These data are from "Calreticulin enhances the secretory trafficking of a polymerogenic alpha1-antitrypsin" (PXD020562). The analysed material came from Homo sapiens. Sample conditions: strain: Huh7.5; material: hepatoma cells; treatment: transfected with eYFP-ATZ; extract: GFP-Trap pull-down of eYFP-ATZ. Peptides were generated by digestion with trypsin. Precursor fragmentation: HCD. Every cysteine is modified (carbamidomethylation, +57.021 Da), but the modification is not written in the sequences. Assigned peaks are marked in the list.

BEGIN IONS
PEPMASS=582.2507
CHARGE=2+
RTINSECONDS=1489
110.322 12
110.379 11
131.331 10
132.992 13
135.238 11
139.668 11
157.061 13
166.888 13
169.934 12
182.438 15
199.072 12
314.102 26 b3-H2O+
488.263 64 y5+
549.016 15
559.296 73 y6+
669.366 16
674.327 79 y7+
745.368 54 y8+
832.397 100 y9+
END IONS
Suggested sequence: DSESADAGGAQR
How sure: 90%
Mods: none
Calculated monoisotopic mass: 1162.4851 Da
Precursor error: +1.5 ppm
Intensity explained: 71%
Cleavages seen: 5 of 11
Protein: Sorting nexin-9 (SNX9, Q9Y5X1)
Location: 180-191
Species: Homo sapiens
Observed mass: 1162.487 Da
Order taken from the database: D1-E3, G8-R12